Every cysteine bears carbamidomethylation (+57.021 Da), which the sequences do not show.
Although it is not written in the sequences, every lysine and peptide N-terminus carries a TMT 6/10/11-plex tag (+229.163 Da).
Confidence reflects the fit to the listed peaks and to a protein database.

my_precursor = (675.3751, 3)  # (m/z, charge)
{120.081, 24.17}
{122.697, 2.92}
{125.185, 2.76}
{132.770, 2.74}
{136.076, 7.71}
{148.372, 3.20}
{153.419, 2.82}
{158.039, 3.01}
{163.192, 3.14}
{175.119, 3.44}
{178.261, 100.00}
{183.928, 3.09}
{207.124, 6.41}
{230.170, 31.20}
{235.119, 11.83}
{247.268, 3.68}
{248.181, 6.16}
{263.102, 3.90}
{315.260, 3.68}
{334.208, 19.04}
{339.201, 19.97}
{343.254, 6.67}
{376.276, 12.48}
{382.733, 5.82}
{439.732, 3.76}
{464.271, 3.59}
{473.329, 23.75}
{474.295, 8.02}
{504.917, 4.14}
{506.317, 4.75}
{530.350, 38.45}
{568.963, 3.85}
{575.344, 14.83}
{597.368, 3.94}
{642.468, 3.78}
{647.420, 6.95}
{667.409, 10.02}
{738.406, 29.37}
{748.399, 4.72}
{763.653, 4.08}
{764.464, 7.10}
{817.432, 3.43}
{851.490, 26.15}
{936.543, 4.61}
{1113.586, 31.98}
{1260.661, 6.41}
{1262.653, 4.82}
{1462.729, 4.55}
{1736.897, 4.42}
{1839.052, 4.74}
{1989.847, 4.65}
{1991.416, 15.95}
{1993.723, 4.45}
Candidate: IMTYLFDFPHGPK, probability 99%
Precursor error: +1.4 ppm | Matched intensity: 57% | Bonds covered: 11 of 12 | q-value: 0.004
Peak assignments:
y3 530.35
b7 1113.59
intact tag 230.17
b4 738.41
b5 851.49
imm. F 120.08
y2 473.33
y4^2 334.21
b3 575.34
y1 376.28
PH internal 235.12
y4 667.41
b2 474.30
imm. Y 136.08
y5 764.46
b1 343.25
PH-28 internal 207.12
b8 1260.66
y5^2 382.73
FD internal 263.10
a1 315.26

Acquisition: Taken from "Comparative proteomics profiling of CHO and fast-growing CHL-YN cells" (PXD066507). Sample organism: Cricetulus griseus. Experimental condition: tmt channels: CHO-K1-IgG cells, CHL-YN-IgG cells, lung tissue (triplicates); fraction: 23. The peptides come from proteins digested with trypsin. Instrument: Orbitrap Fusion Lumos, HCD.